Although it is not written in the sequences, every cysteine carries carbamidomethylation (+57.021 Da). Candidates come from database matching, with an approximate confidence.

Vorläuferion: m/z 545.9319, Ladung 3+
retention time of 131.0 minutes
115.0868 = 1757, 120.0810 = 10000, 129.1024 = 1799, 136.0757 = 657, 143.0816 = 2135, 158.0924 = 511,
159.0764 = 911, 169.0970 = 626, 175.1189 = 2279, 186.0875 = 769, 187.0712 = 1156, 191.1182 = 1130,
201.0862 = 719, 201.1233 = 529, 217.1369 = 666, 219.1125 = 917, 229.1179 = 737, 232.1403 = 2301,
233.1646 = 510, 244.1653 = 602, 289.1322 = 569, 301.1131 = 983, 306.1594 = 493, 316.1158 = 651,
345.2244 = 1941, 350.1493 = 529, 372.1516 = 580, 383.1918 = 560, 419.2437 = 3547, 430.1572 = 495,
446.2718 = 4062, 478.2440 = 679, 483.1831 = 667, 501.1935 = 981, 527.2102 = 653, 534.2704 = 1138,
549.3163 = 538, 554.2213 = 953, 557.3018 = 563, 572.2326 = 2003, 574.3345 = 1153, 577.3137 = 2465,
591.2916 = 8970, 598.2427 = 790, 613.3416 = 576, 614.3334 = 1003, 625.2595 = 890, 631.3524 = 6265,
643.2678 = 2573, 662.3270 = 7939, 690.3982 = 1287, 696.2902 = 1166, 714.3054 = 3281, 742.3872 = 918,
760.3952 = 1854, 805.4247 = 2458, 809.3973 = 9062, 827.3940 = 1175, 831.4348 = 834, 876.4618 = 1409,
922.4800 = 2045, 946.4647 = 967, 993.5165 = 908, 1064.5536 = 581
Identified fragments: y1 +R 175.1189 | y2 +M 306.1594 | y3 +L 419.2437 | y4 +D 534.2704 | y5 +G 591.2916 | y6 +A 662.3270 | y7 +F 809.3973 | y8 +I 922.4800 | y9 +A 993.5165 | y10 +A 1064.5536 | b2 +AA 143.0816 | b7 572.2326 | b8 +A 643.2678 | b9 +A 714.3054 | b10 +I 827.3940 | y1-NH3 158.0924 | y2-NH3 289.1322 | b7-H2O 554.2213 | b8-H2O 625.2595 | b9-H2O 696.2902 | a2 115.0868 | int AGG 186.0875 | int FA-CO 191.1182 | int EA 201.0862 | int DL-CO 201.1233 | int FA 219.1125 | int DL 229.1179 | int AGGD 301.1131 | int DEA 316.1158 | immonium F 120.0810
Shortlist:
* AAAGGDEAAIFAGDLMR | 0.99
Modifications: none; Calculated mass: 1634.7723 Da; Intensity explained: 62%; Species: Staphylococcus aureus; Measured neutral mass: 1634.774 Da
Another precursor seems to contribute: KWYVIDAEGQTLGR, charge 3, m/z 545.95; its peaks: y2 232.1403 | y3 345.2244 | y4 446.2718 | b3 478.2440 | y5 574.3345 | b4 577.3137 | y6 631.3524 | b5 690.3982 | y7 760.3952 | b6 805.4247 | y8 831.4348 | b7 876.4618 | y9 946.4647

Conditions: Species of origin: Staphylococcus aureus. Cytoplasmic protein extracts from cells grown 6 h, trypsin digestion, label-free spectral count nanoLC-MS/MS (TripleTOF 5600 or Q Exactive), in triplicate. The sample: material: cytoplasmic proteins; method: label-free nanoLC-MS/MS. The proteins had been digested by trypsin.